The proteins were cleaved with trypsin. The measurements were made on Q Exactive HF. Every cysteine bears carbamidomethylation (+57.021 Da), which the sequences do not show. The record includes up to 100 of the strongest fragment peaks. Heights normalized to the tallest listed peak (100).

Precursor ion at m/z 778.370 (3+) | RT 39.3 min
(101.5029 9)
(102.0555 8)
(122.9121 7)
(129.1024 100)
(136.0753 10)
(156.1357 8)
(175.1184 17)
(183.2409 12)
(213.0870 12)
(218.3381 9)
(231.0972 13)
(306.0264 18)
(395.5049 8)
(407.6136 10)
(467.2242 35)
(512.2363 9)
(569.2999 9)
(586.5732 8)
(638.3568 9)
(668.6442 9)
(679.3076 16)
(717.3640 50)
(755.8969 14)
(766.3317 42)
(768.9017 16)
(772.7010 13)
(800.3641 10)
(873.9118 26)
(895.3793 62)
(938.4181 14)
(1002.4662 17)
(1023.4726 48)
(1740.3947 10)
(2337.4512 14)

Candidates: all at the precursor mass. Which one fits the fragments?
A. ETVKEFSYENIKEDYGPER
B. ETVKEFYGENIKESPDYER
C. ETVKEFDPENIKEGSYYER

ETVKEFYGENIKESPDYER, choice B.

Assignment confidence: 99%
Annotated peaks: a1 102.0555, imm(Y) 136.0753, y1 175.1184, b2-H2O 213.0870, b2 231.0972, y3 467.2242, y8^2 512.2363, b5-H2O 569.2999, y16^3 668.6442, y5 679.3076, y6 766.3317, parent-NH3^3 772.7010, y13^2 800.3641, y14^2 873.9118, y7 895.3793, y15^2 938.4181, y16^2 1002.4662, y8 1023.4726